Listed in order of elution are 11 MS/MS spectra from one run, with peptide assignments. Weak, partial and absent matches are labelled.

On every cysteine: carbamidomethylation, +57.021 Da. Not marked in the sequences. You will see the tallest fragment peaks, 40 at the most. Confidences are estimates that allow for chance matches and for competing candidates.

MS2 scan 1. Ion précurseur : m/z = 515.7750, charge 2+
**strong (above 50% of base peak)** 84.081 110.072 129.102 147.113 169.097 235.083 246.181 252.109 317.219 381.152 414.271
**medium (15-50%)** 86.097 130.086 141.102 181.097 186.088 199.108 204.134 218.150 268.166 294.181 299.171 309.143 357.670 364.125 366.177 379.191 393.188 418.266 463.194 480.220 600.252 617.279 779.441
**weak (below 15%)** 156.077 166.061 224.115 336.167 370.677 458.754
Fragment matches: 147.11 (y1), 246.18 (y2), 317.22 (y3), 414.27 (y4), 779.44 (y7), 458.75 (y8++), 252.11 (b2), 381.15 (b3), 480.22 (b4), 617.28 (b5), 309.14 (b5++), 357.67 (b6++), 393.19 (b7++), 129.10 (y1-H2O), 130.09 (y1-NH3), 235.08 (b2-NH3), 364.13 (b3-NH3), 463.19 (b4-NH3), 600.25 (b5-NH3), 224.12 (a2), 141.10 (internal PA-CO), 169.10 (internal PA), 268.17 (internal PAV), 366.18 (internal HEV), 84.08 (immonium K-NH3), 110.07 (immonium H)
Match: NHEVHPAVK
How sure: 99%
Competing matches: nothing close
Formula: C45H71N15O13
Precursor mass error: -0.1 ppm
Intensity explained: 80%
Backbone bonds with an ion: 8 of 8
From protein: DUF4393 domain-containing protein (CNH36_01565, A0A0U1MZJ5)

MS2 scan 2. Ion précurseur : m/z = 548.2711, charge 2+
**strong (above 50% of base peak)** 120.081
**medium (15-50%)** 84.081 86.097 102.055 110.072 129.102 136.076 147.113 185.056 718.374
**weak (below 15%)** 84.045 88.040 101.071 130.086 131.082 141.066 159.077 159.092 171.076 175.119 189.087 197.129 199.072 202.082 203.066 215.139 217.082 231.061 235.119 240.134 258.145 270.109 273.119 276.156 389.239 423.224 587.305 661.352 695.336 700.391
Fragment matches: 147.11 (y1), 276.16 (y2), 423.22 (y3), 695.34 (y6), 159.08 (b2), 129.10 (y1-H2O), 130.09 (y1-NH3), 258.15 (y2-H2O), 141.07 (b2-H2O), 270.11 (b3-H2O), 131.08 (a2), 189.09 (internal SE-CO), 199.07 (internal SE-H2O), 202.08 (internal NS), 217.08 (internal SE), 273.12 (internal NSA), 84.05 (immonium E-H2O), 84.08 (immonium K-NH3), 86.10 (immonium L/I), 102.06 (immonium E), 120.08 (immonium F)
Match: ASEINSAFEK
How sure: 99%
Competing matches: nothing close
Formula: C47H74N12O18
Precursor mass error: +3.0 ppm
Intensity explained: 65%
Backbone bonds with an ion: 5 of 9

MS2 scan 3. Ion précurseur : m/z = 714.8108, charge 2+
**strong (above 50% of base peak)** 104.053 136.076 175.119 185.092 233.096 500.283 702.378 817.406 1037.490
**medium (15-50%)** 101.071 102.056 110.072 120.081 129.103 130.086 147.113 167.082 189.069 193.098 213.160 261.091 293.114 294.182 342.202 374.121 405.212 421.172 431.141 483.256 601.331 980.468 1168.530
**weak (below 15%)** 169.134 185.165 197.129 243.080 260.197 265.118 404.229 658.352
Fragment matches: 175.12 (y1), 500.28 (y4), 601.33 (y5), 702.38 (y6), 817.41 (y7), 980.47 (y8), 1037.49 (y9), 1168.53 (y10), 261.09 (b2), 483.26 (y4-NH3), 243.08 (b2-H2O), 374.12 (b3-H2O), 431.14 (b4-H2O), 102.06 (a1), 233.10 (a2), 169.13 (internal PV-CO), 189.07 (internal MG), 197.13 (internal PV), 104.05 (immonium M), 136.08 (immonium Y)
Match: EMMGYDTTPVER
How sure: 99%
Competing matches: nothing close
Formula: C59H93N15O22S2
Precursor mass error: +0.7 ppm
Intensity explained: 65%
Backbone bonds with an ion: 8 of 11

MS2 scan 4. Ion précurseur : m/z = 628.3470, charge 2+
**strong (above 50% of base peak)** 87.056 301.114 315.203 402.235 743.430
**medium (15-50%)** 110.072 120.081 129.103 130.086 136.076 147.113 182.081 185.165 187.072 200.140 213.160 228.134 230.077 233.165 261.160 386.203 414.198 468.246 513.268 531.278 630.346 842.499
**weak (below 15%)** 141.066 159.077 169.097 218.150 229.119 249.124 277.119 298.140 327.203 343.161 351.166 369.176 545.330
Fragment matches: 147.11 (y1), 218.15 (y2), 315.20 (y3), 402.24 (y4), 531.28 (y5), 630.35 (y6), 743.43 (y7), 842.50 (y8), 187.07 (b2), 301.11 (b3), 414.20 (b4), 513.27 (b5), 129.10 (y1-H2O), 130.09 (y1-NH3), 200.14 (y2-H2O), 159.08 (a2), 386.20 (a4), 169.10 (internal PA), 185.17 (internal LV-CO), 213.16 (internal LV), 228.13 (internal NL), 229.12 (internal VE), 230.08 (internal DN), 327.20 (internal NLV), 343.16 (internal DNL), 87.06 (immonium N)
Match: ADNLVIVESPAK
How sure: 99%
Competing matches: nothing close
Formula: C55H94N14O19
Precursor mass error: -2.0 ppm
Intensity explained: 77%
Backbone bonds with an ion: 10 of 11

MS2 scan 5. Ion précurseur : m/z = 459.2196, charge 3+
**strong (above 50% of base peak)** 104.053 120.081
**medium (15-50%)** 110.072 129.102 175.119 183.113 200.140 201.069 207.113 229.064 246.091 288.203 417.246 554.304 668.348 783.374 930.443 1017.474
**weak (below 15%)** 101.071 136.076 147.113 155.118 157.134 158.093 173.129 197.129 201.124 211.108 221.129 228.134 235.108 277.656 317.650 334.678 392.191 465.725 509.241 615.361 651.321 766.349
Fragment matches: 175.12 (y1), 288.20 (y2), 417.25 (y3), 554.30 (y4), 277.66 (y4++), 668.35 (y5), 334.68 (y5++), 783.37 (y6), 392.19 (y6++), 930.44 (y7), 465.73 (y7++), 1017.47 (y8), 509.24 (y8++), 246.09 (b2), 158.09 (y1-NH3), 651.32 (y5-NH3), 766.35 (y6-NH3), 229.06 (b2-NH3), 173.13 (internal LS-CO), 183.11 (internal LS-H2O), 200.14 (internal NL-CO), 201.12 (internal LS), 207.11 (internal SF-CO), 228.13 (internal NL), 235.11 (internal SF), 104.05 (immonium M), 110.07 (immonium H), 120.08 (immonium F)
Match: MNLSFDNHELR
How sure: 99%
Competing matches: nothing close
Formula: C58H90N18O19S
Precursor mass error: +1.4 ppm
Intensity explained: 83%
Backbone bonds with an ion: 9 of 10

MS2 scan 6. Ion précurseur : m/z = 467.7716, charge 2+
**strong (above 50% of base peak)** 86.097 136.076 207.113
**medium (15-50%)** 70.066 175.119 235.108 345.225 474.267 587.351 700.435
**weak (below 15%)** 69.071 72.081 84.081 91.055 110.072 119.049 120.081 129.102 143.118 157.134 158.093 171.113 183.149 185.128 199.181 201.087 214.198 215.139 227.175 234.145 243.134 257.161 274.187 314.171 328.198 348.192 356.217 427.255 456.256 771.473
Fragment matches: 175.12 (y1), 274.19 (y2), 345.23 (y3), 474.27 (y4), 587.35 (y5), 700.44 (y6), 771.47 (y7), 235.11 (b2), 348.19 (b3), 158.09 (y1-NH3), 257.16 (y2-NH3), 328.20 (y3-NH3), 456.26 (y4-H2O), 207.11 (a2), 143.12 (internal AV-CO), 157.13 (internal AI-CO), 171.11 (internal AV), 185.13 (internal AI), 199.18 (internal IL-CO), 201.09 (internal EA), 215.14 (internal LE-CO), 227.18 (internal IL), 243.13 (internal LE), 314.17 (internal LEA), 356.22 (internal ILE), 427.26 (internal AILE), 72.08 (immonium V), 86.10 (immonium L/I), 136.08 (immonium Y)
Match: YAILEAVR
How sure: 99%
Competing matches: nothing close
Formula: C43H71N11O12
Precursor mass error: +0.3 ppm
Intensity explained: 89%
Backbone bonds with an ion: 7 of 7

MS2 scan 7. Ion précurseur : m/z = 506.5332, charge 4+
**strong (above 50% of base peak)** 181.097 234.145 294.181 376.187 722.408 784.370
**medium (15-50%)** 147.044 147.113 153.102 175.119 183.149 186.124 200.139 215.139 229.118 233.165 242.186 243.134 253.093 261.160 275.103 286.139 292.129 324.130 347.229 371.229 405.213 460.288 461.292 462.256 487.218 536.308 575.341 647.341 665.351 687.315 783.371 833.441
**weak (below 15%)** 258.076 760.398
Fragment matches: 147.11 (y1), 294.18 (y2), 536.31 (y4), 665.35 (y5), 242.19 (b2), 371.23 (b3), 405.21 (y3-H2O), 647.34 (y5-H2O)
Match: LKEPIIEHSTPIELEFK
How sure: 90%
Competing matches: nothing close
Formula: C94H151N21O28
Precursor mass error: -0.0 ppm
Intensity explained: 20%
Backbone bonds with an ion: 6 of 16
Probable co-eluting peptide: YQFLDLSK (2+, m/z 507.27): 234.15 (y2), 292.13 (b2), 347.23 (y3), 462.26 (y4), 575.34 (y5), 722.41 (y6)

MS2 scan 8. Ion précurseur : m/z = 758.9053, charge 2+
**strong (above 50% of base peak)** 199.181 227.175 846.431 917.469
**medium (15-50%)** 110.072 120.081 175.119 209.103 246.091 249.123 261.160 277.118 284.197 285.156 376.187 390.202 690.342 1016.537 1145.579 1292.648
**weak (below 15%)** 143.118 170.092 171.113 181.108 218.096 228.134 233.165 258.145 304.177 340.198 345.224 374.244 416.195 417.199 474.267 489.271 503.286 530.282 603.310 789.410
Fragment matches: 390.20 (y3), 503.29 (y4), 209.10 (b2), 258.15 (y2-NH3), 304.18 (b3-H2O), 181.11 (a2), 110.07 (immonium H)
Match: HALLDYLSTLDQK
How sure: 70%
Competing matches: anything else [30%]

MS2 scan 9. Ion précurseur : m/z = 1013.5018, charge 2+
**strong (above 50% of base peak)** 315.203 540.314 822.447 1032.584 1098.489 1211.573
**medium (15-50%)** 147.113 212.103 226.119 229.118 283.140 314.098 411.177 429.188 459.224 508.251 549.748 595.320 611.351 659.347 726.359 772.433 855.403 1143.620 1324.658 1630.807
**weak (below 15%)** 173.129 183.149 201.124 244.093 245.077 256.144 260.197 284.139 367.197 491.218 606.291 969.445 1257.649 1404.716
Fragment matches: 147.11 (y1), 260.20 (y2), 429.19 (b3), 411.18 (b3-H2O), 1098.49 (b9-NH3), 549.75 (b9-NH3++)
Match: QYHPYETPVFDFIEIK
How sure: 60%
Competing matches: anything else [40%]

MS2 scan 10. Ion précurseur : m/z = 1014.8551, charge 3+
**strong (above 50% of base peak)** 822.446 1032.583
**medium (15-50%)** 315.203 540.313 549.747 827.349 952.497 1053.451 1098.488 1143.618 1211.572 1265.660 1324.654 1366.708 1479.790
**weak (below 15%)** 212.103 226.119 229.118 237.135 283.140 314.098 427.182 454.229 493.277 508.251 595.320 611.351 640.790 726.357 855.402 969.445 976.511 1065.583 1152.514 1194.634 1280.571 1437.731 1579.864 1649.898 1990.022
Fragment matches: 952.50 (y8), 1065.58 (y9), 1194.63 (y10), 1265.66 (y11), 1366.71 (y12), 1479.79 (y13), 1649.90 (y15), 237.14 (b2), 827.35 (b8), 1053.45 (b10), 1152.51 (b11), 1280.57 (b12), 640.79 (b12++), 1143.62 (y21-NH3++), 454.23 (internal PEVQ)
Match: VHETDTGSPEVQIAVLTAEINAVNEHLR
How sure: 90%
Competing matches: nothing close
Formula: C130H212N38O46
Precursor mass error: +0.6 ppm
Intensity explained: 27%
Backbone bonds with an ion: 12 of 27
From protein: Small ribosomal subunit protein uS15 (rpsO, Q99UJ9)

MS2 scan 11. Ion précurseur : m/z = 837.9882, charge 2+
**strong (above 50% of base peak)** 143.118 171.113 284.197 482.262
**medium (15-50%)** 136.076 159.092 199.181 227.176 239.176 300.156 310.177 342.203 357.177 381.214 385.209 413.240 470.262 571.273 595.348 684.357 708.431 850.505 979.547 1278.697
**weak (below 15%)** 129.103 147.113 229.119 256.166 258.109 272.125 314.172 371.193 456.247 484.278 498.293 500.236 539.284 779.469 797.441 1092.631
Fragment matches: 147.11 (y1), 310.18 (y2), 381.21 (y3), 482.26 (y4), 595.35 (y5), 708.43 (y6), 779.47 (y7), 850.51 (y8), 979.55 (y9), 1092.63 (y10), 1278.70 (y12), 171.11 (b2), 284.20 (b3), 129.10 (y1-H2O), 143.12 (a2), 199.18 (internal LI-CO), 227.18 (internal LI), 229.12 (internal ID), 256.17 (internal AAL), 272.13 (internal EAA), 300.16 (internal IDA), 314.17 (internal AIE), 342.20 (internal LID), 385.21 (internal AIEA), 413.24 (internal LIDA), 136.08 (immonium Y)
Match: AVLIDAIEAALITAYK
How sure: 99%
Competing matches: nothing close
Formula: C78H131N17O23
Precursor mass error: +0.9 ppm
Intensity explained: 75%
Backbone bonds with an ion: 13 of 15

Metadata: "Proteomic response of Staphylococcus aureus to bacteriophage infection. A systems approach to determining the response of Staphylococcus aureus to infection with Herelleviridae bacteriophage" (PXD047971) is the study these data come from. Sample: Staphylococcus aureus. Sample conditions: strain: SA191REV (sequence type 239); material: cells; medium: LB. The digest was prepared with trypsin. Mass spectrometer used: Q Exactive HF.